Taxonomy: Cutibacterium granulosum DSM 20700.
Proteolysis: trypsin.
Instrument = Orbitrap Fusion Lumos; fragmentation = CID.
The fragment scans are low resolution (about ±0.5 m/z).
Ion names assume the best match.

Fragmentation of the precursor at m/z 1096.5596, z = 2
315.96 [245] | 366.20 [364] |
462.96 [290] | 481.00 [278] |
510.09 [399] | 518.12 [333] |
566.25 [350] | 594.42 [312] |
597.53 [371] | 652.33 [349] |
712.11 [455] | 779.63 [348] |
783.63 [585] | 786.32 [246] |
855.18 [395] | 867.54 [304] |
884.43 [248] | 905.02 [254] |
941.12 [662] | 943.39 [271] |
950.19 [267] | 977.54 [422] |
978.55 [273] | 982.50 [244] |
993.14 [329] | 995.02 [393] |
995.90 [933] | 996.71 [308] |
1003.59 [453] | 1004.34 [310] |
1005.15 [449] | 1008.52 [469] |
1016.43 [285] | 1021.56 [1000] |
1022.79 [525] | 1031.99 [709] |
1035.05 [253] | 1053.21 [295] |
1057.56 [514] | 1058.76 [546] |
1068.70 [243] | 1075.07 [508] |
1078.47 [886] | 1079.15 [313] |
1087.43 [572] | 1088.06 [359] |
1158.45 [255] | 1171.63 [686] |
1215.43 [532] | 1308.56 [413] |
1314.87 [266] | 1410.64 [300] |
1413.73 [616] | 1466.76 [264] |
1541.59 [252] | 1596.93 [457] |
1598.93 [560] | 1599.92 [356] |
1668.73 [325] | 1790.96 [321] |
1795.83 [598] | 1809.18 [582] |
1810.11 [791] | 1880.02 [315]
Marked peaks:
366.20: b4-H2O
481.00: b5
594.42: b6
597.53: y5
779.63: b9
783.63: y7
884.43: y8
905.02: y18^2
977.54: b11
978.55: b11 isotope
1016.43: b12-H2O
1021.56: y9
1053.21: y21^2
1087.43: prec-H2O^2
1158.45: y10
1171.63: b13
1215.43: y11
1308.56: b14
1314.87: y12
1413.73: y13
1466.76: b16
1541.59: y15
1598.93: y16
1599.92: y16 isotope
1795.83: b19
1809.18: y18
1810.11: y18 isotope
1880.02: y19
Top hit: SPQAPLGGAVVGHHTGETVSYK (prob. 99%)
Elemental formula: C96H150N28O31
Theoretical neutral mass: 2191.1022 Da
Mass error: +1.1 ppm
Intensity explained: 45%
Organism: Cutibacterium granulosum
Cleavage: one end was not made by the enzyme